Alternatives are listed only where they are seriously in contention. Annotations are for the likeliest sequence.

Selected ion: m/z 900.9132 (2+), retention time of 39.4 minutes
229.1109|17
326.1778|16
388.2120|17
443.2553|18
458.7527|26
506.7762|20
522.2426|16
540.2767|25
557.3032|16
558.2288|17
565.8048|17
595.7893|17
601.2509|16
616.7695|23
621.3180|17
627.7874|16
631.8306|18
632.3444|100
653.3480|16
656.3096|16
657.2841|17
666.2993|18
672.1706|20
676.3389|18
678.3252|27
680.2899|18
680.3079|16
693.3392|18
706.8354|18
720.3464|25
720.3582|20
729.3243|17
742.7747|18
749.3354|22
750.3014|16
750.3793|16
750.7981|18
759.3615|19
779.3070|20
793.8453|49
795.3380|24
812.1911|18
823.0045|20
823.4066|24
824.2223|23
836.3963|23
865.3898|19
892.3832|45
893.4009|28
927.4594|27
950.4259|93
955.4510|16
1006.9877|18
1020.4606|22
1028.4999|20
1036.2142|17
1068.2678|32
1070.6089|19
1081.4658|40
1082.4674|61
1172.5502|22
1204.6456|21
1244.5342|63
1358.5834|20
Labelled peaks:
m/z 678.3252: y5
m/z 749.3354: y6
m/z 836.3963: y7
m/z 950.4259: y8
m/z 1081.4658: y9
m/z 1244.5342: y10
m/z 1358.5834: y11
m/z 729.3243: y12(2+)
m/z 793.8453: y13(2+)
m/z 443.2553: b4
m/z 557.3032: b5
m/z 720.3582: b6
m/z 540.2767: b5-17
m/z 892.3832: prec-17(2+)
Top hit: ITEVNYMNSAEEC(+57.02)IK (0.99)
Modifications: carbamidomethylation on C13
Molecular formula: C75H121N19O28S2
Precursor error: +2.7 ppm
Matched intensity: 30%
Backbone bonds with an ion: 9 of 14
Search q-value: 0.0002
Protein's organism: Candidatus Lokiarchaeum
Observed mass: 1799.812 Da

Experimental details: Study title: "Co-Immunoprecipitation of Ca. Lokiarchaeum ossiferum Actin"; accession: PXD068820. Sample from Candidatus Lokiarchaeum ossiferum. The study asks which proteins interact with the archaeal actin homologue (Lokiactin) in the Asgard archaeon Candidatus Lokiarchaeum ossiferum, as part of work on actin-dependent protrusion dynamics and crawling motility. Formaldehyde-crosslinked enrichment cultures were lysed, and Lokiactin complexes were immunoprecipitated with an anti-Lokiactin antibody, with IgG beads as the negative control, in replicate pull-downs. The sample: material: formaldehyde-crosslinked cell lysate; treatment: IgG beads (control); extract: immunoprecipitation, on-bead digest. Enzymatic digestion was performed using trypsin. Measured on timsTOF HT.